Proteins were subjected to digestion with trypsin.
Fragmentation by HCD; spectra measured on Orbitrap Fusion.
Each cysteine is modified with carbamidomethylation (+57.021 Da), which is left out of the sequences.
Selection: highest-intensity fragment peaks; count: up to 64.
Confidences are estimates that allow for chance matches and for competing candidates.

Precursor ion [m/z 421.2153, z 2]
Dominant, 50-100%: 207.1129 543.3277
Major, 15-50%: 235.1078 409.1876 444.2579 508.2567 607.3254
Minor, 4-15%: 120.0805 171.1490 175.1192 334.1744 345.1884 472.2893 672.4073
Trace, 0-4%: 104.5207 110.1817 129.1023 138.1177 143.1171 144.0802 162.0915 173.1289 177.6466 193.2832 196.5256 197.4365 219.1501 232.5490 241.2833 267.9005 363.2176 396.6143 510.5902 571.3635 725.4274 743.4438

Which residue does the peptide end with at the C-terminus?
R (arginine).

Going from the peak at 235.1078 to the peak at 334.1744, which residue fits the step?
The residue mass of valine (V) is 99.0684, which matches the gap of 99.0666.

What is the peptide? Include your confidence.
SFVVSM(ox)R (98%)

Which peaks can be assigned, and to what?
120.08 is Imm-F, 175.12 is y(1), 207.11 is a(2), 235.11 is b(2), 334.17 is b(3), 345.19 is y(3)-CH4SO, 409.19 is y(3), 444.26 is y(4)-CH4SO, 508.26 is y(4), 543.33 is y(5)-CH4SO, 607.33 is y(5)